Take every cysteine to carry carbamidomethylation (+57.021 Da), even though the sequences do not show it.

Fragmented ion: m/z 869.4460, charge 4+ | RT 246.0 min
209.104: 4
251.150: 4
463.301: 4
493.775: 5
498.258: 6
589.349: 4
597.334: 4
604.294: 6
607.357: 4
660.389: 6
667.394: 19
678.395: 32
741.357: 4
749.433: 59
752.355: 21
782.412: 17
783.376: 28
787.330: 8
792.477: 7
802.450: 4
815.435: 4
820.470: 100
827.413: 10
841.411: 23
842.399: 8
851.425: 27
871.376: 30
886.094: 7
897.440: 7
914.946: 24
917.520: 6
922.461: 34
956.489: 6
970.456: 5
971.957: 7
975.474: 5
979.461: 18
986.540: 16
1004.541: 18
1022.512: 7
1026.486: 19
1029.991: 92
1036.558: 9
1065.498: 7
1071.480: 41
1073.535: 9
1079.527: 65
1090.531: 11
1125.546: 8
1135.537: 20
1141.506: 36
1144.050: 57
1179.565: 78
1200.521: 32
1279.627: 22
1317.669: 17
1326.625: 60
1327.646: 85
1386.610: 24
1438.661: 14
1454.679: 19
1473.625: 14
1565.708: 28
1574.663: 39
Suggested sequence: HLLVGSAAAPSLAEVTEFVQQGKDEDDLHEIR, very high
Chemical formula: C151H240N42O52
Monoisotopic mass: 3473.7427 Da
Explained intensity: 65%
Neutral mass: 3473.755 Da
Identified fragments: {"251.15": "b2", "463.30": "b4", "493.78": "b11-H2O^2+", "498.26": "internal-PSLAE", "589.35": "b6-H2O", "607.36": "b6", "660.39": "b7-H2O", "667.39": "y5", "678.40": "b7", "749.43": "b8", "782.41": "y6", "783.38": "y13-NH3^2+", "792.48": "a9", "802.45": "b9-H2O", "820.47": "b9", "841.41": "y14^2+", "897.44": "y7", "914.95": "y15^2+", "917.52": "b10", "970.46": "y16-H2O^2+", "979.46": "y16^2+", "986.54": "b11-H2O", "1004.54": "b11", "1026.49": "y8", "1029.99": "y17^2+", "1079.53": "y18^2+", "1135.54": "y19-NH3^2+", "1141.51": "y9", "1144.05": "y19^2+", "1179.57": "y20^2+", "1279.63": "y22^2+", "1326.63": "y11", "1454.68": "y12", "1565.71": "y13-NH3"}

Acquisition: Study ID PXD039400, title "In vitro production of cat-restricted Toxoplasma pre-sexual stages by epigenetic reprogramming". Organisms in this study: Homo sapiens and Toxoplasma gondii RH. Infected human fibroblasts were lysed in cell lysis buffer. Proteins were stacked on a NuPAGE gel and digested in-gel with trypsin. NanoLC-MS/MS used a 200 cm µPAC column, a 360-min gradient and a Q Exactive HF. The sample: strain: RH AP2XII-1 mAID / AP2XI-2 mAID; material: infected human foreskin fibroblast cells; genotype: AP2XII-1 and AP2XI-2 conditional double knockdown (auxin-inducible degron); treatment: indole-3-acetic acid (AP2 depletion); time: 48 h; medium: DMEM with 10% fetal bovine serum. Proteins were subjected to digestion with trypsin. Tandem mass spectra were obtained on Q Exactive HF.